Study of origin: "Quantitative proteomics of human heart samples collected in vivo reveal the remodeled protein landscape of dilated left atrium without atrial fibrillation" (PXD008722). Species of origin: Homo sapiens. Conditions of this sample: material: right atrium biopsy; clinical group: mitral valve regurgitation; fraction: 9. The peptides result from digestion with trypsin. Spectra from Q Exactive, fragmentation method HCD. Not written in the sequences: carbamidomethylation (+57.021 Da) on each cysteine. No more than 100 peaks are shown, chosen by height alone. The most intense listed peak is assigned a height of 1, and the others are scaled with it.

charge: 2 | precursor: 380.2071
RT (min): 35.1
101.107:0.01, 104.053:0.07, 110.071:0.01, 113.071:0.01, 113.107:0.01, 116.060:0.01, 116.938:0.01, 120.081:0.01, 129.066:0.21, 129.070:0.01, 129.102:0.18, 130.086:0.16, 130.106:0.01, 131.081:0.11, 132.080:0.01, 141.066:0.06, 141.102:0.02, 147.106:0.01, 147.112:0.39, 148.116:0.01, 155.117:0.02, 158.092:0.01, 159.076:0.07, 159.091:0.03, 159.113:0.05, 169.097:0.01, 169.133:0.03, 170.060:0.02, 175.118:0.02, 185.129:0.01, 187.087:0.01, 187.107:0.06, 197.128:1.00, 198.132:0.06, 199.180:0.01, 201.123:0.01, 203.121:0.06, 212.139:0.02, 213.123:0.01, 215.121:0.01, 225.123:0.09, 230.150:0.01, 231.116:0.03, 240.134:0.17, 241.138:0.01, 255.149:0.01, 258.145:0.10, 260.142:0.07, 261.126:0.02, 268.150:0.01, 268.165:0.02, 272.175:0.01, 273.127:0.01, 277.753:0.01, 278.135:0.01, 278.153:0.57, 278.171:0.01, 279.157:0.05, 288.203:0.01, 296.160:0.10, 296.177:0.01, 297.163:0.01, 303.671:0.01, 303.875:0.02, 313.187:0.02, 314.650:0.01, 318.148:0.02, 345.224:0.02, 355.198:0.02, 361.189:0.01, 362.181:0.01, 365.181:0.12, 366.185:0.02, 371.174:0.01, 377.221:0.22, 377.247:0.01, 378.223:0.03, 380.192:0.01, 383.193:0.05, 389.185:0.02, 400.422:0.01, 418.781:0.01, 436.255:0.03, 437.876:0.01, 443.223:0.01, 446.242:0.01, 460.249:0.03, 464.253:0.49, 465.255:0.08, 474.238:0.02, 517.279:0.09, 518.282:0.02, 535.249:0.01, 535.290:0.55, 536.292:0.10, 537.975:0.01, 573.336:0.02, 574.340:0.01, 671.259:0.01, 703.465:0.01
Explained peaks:
imm(K): 101.107
imm(M): 104.053
y1-18: 129.102
y1-17: 130.086
y1-18 isotope: 130.106
internal-AS-28: 131.081
internal-AS-18: 141.066
y1: 147.112
y1 isotope: 148.116
internal-AS: 159.076
internal-SV-28: 159.113
internal-SV-18: 169.097
internal-IA: 185.129
internal-SV: 187.107
a2: 197.128
a2 isotope: 198.132
internal-VM-28: 203.121
b2: 225.123
internal-VM: 231.116
internal-ASV-18: 240.134
internal-ASV-18 isotope: 241.138
internal-ASV: 258.145
y2-18: 260.142
y2-17: 261.126
y5^2: 268.150
a3: 268.165
y2: 278.153
y2 isotope: 279.157
b3: 296.160
b3 isotope: 297.163
internal-SVM: 318.148
a4: 355.198
b4-18: 365.181
b4-18 isotope: 366.185
y3: 377.221
y3 isotope: 378.223
b4: 383.193
internal-ASVM: 389.185
y4-18: 446.242
y4: 464.253
y4 isotope: 465.255
y5-18: 517.279
y5-18 isotope: 518.282
y5: 535.290
y5 isotope: 536.292
Peptide: (pyro)-QIASVMK
Posterior probability: 0.99
Chemical formula: C33H58N8O10S
Explained intensity: 87%
Backbone bonds with an ion: 5 of 6
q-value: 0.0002
Organism: Homo sapiens